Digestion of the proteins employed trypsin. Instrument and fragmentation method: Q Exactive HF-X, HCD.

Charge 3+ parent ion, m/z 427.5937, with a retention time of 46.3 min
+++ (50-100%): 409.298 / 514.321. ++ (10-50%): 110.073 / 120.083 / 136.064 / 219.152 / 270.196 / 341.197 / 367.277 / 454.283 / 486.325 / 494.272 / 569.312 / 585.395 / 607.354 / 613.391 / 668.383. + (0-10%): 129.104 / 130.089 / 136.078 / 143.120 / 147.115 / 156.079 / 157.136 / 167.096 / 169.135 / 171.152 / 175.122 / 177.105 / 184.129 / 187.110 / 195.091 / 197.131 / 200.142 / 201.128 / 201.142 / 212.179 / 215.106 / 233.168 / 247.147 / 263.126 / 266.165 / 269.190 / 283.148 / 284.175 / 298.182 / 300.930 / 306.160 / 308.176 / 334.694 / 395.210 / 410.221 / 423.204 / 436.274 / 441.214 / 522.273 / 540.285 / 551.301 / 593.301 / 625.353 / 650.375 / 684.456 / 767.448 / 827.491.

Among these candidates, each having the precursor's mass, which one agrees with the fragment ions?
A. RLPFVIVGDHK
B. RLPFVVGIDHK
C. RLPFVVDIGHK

RLPFVVDIGHK (C). How many b and y ions does each candidate match? 9 for A, 10 for B and 13 for C.

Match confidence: 0.99
Peak annotations:
110.073	Imm-H
120.083	Imm-F
129.104	y1-H2O
130.089	y1-NH3
147.115	y1
167.096	internal GH-CO
175.122	b3-H2O++
184.129	b3++
187.110	internal VD-CO
195.091	internal GH
215.106	internal VD
219.152	internal FV-CO
247.147	internal FV
266.165	y2-H2O
270.196	b2
284.175	y2
308.176	internal IGH
334.694	y6++
341.197	y3
423.204	internal DIGH
436.274	y4-H2O
454.283	y4
486.325	a4
514.321	b4
551.301	y5-H2O
569.312	y5
585.395	a5
613.391	b5
650.375	y6-H2O
668.383	y6
767.448	y7
827.491	b7